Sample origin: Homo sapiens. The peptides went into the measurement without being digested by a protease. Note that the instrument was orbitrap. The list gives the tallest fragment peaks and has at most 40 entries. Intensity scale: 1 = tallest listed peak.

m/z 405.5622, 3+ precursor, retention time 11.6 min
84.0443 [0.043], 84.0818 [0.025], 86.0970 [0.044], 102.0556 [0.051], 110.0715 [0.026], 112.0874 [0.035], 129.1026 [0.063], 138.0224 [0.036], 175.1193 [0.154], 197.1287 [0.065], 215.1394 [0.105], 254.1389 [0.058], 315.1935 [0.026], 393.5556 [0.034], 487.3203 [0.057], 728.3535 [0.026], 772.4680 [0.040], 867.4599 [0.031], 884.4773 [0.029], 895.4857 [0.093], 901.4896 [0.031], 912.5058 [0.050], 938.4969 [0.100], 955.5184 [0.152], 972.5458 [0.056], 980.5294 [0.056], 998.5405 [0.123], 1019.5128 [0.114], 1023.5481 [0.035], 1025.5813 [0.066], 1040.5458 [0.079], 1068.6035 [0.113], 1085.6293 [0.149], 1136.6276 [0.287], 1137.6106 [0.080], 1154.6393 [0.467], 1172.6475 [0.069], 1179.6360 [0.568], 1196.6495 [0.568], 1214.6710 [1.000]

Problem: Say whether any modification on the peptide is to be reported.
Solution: Nope.

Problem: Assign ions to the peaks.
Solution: 1214.6710 = precursor; 175.1193 = y1; 955.5184 = y7-NH3; 1085.6293 = y8; 1068.6035 = y8-NH3; 215.1394 = a2; 1040.5458 = b8; 487.3203 = y3; 972.5458 = y7; 102.0556 = a1; 86.0970 = imm L/I; 84.0443 = imm E-H2O; 772.4680 = y5; 1023.5481 = b8-NH3; 112.0874 = imm R-NH3; 901.4896 = y6; 884.4773 = y6-NH3; 728.3535 = b6

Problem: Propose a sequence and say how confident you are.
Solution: ELAERERRR
Probability: 0.99

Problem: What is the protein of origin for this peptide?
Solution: Leucine-rich repeat-containing protein 47 (LRRC47, Q8N1G4), residues 14 to 22.

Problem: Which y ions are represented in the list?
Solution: y1, y3, y5, y6, y7 and y8.

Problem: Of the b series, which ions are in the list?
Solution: b6 and b8.

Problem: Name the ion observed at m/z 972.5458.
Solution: The ion y7 gives the peak at m/z 972.5458; it corresponds to the last 7 residues (AERERRR), charge 1+.